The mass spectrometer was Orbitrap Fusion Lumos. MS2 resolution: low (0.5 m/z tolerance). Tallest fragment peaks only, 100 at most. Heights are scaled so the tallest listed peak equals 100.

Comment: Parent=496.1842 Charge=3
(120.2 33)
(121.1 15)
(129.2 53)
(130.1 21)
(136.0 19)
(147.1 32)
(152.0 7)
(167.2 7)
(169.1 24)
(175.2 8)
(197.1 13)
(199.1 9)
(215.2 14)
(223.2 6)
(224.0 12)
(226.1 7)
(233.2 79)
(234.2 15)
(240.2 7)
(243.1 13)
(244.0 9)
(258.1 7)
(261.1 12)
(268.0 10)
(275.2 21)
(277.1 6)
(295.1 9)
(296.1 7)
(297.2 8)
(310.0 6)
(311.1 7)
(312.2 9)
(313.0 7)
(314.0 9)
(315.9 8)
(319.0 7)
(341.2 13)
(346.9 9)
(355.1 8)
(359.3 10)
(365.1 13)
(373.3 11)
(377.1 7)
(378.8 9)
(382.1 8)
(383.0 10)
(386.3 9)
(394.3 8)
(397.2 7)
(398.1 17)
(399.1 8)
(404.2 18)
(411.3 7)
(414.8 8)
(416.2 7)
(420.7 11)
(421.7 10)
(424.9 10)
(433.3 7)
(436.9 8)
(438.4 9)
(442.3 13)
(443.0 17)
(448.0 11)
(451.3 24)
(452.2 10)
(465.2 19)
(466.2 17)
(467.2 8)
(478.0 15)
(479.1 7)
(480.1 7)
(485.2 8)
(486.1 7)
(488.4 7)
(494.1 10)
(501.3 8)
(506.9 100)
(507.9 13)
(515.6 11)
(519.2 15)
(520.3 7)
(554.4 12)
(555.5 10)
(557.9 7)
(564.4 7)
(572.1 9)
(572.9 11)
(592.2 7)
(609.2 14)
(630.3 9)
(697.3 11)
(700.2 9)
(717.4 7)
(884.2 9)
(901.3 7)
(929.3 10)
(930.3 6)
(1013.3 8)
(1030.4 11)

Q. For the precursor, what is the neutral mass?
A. 1485.531 Da = 3 × (m/z − 1.00728).

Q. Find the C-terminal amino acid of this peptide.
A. Lysine, i.e. K.

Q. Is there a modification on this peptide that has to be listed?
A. Yes, phosphorylation on S4 and phosphorylation on S6.

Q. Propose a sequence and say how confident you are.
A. FLES[+79.9663]DS[+79.9663]EDEKK [99%]

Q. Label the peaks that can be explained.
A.
  120.2 immonium F
  129.2 y1-H2O
  147.1 y1
  233.2 a2
  243.1 b2-H2O
  258.1 y2-NH3
  261.1 b2
  275.2 y2
  359.3 y6-H3PO4++
  404.2 y3
  411.3 b6-H2O++
  501.3 y4-H2O
  519.2 y4
  520.3 y4 isotope
  557.9 b9-H3PO4++
  717.4 y6-H3PO4

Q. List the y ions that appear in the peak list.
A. y1, y2, y3 and y4.

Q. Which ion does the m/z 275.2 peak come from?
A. m/z 275.2 is due to y2, that is, the last 2 residues (KK), charge 1+.